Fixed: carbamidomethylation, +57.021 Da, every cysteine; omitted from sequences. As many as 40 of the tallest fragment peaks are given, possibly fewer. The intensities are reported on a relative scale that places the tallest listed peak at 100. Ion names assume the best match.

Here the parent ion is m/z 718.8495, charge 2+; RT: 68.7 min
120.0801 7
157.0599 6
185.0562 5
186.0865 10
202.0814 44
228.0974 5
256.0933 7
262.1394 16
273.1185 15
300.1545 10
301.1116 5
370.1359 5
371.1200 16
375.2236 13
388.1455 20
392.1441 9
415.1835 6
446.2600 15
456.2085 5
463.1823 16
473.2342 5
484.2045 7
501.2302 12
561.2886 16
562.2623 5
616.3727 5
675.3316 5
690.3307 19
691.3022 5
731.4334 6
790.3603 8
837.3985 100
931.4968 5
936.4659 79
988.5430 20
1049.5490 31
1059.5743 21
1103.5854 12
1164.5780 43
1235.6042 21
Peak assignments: 262.1394 [y2 +DK], 375.2236 [y3 +I], 446.2600 [y4 +A], 561.2886 [y5 +D], 690.3307 [y6 +E], 837.3985 [y7 +F], 936.4659 [y8 +V], 1049.5490 [y9 +L], 1164.5780 [y10 +D], 1235.6042 [y11 +A], 675.3316 [y12^2 +N], 202.0814 [b2 +SN], 273.1185 [b3 +A], 388.1455 [b4 +D], 501.2302 [b5 +L], 185.0562 [b2-NH3], 256.0933 [b3-NH3], 370.1359 [b4-H2O], 371.1200 [b4-NH3], 484.2045 [b5-NH3], 473.2342 [a5], 186.0865 [NA internal], 300.1545 [ADL internal], 301.1116 [NAD internal], 392.1441 [FED internal], 415.1835 [DAID internal], 463.1823 [FEDA internal], 120.0801 [imm. F]
First choice: SNADLVFEDAIDK
How sure: 99%
PTMs: none
Precursor error: +0.9 ppm
Matched intensity: 85%
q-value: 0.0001
Species: Staphylococcus aureus
Observed mass: 1435.684 Da
Termini: one end was not made by the enzyme

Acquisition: Source organism: Staphylococcus aureus. Proteins were cut into peptides with trypsin. Mass spectrometer: Orbitrap Fusion Lumos.